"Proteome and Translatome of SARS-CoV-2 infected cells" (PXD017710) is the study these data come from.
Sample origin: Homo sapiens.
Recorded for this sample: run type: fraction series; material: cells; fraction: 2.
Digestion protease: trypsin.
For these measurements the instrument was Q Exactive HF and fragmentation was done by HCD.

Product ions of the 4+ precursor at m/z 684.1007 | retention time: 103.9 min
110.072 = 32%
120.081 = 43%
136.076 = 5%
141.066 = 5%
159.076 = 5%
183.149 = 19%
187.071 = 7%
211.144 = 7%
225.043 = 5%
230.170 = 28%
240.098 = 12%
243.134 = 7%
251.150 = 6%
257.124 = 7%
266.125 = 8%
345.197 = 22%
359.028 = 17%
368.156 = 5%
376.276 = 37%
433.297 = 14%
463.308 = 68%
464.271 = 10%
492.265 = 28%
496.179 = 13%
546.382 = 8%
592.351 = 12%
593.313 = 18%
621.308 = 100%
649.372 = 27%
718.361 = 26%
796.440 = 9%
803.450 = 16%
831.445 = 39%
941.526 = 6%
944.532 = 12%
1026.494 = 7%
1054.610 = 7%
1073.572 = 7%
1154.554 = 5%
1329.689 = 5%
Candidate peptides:
1. (tmt)-DFEPILEQQIHQDDFGESK(tmt) - 0.99
Modifications: a TMT 6/10/11-plex tag on the N-terminus and a TMT 6/10/11-plex tag on K19; Molecular formula: C116[13C]8H187N27[15N]2O40; Mass error: +1.4 ppm; Source protein: Elongator complex protein 1 (ELP1, O95163); Measured neutral mass: 2732.374 Da; Order taken from the database: I10-H11
Fragment ions:
| m/z | ion |
|---|---|
| 110.072 | H immonium |
| 120.081 | F immonium |
| 159.076 | int. GE-CO |
| 183.149 | int. PI-CO |
| 187.071 | int. GE |
| 211.144 | int. PI |
| 230.170 | whole tag |
| 243.134 | int. LE |
| 251.150 | int. IH |
| 257.124 | int. QQ |
| 266.125 | int. HQ |
| 345.197 | b1 |
| 376.276 | y1 |
| 463.308 | y2 |
| 464.271 | a2 |
| 492.265 | b2 |
| 496.179 | int. HQDD |
| 592.351 | y3 |
| 593.313 | a3 |
| 621.308 | b3 |
| 649.372 | y4 |
| 718.361 | b4 |
| 796.440 | y5 |
| 803.450 | a5 |
| 831.445 | b5 |
| 944.532 | b6 |
| 1026.494 | y7 |
| 1073.572 | b7 |
| 1154.554 | y8 |
| 1329.689 | b9 |